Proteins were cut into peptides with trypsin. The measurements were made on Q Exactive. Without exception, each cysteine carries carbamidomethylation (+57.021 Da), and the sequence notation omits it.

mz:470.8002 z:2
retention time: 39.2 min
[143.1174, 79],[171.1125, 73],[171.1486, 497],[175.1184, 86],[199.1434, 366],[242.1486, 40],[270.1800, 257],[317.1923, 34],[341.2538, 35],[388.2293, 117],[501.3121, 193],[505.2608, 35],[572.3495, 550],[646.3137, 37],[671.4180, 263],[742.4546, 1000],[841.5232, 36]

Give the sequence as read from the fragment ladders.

Precursor at m/z 470.8002 and 2+, hence neutral mass 939.586 Da.

y ions, from the C-terminus, starting at water plus a proton (19.018):
y1 175.1184: +156.1006 = R
y3 317.1923: +142.0739 = a gap consistent with A + A
y4 388.2293: +71.0370 = A
y5 501.3121: +113.0828 = L/I
y6 572.3495: +71.0374 = A
y7 671.4180: +99.0685 = V
y8 742.4546: +71.0366 = A
y9 841.5232: +99.0686 = V
Beyond the last y ion, up to the whole peptide (MH+): 99.07 = V

b-ion ladder, read starting at the N-terminus, from a single proton (1.007):
b2 199.1434: +198.1361 = a gap consistent with V + V
b3 270.1800: +71.0366 = A

Sequence with mass gaps: VVAVALA[142.0739 Da]R. L stands for leucine or isoleucine, which have the same mass.

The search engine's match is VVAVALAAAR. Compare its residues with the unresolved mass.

Gap 142.0739 -> AA (142.074)
Total: 939.587 Da calculated, 939.586 Da from the precursor.

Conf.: very strong, 99%
Matched peaks: 742.4546 y8, 572.3495 y6, 171.1486 a2, 199.1434 b2, 671.4180 y7, 270.1800 b3, 501.3121 y5, 388.2293 y4, 175.1184 y1, 143.1174 int(VA-CO), 171.1125 int(VA), 242.1486 int(AVA), 841.5232 y9, 317.1923 y3